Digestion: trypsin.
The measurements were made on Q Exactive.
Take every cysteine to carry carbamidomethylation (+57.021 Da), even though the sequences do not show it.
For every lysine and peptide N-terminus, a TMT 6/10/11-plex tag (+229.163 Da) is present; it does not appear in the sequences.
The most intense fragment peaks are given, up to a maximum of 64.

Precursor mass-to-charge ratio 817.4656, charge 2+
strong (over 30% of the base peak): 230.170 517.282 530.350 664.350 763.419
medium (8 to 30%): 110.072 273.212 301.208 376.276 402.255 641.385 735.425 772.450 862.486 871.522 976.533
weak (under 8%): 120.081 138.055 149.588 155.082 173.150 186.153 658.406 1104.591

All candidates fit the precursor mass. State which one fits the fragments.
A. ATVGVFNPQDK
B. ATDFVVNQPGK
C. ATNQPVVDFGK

Option: B; peptide: ATDFVVNQPGK.

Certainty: near certain, 99%
Peaks accounted for:
y1	376.276
y3	530.350
y4	658.406
y5	772.450
y6	871.522
b1	301.208
b2	402.255
b3	517.282
b4	664.350
b5	763.419
b6	862.486
b7	976.533
b8	1104.591
y4-NH3	641.385
a1	273.212
a5	735.425
int PG	155.082
F immonium	120.081
intact tag	230.170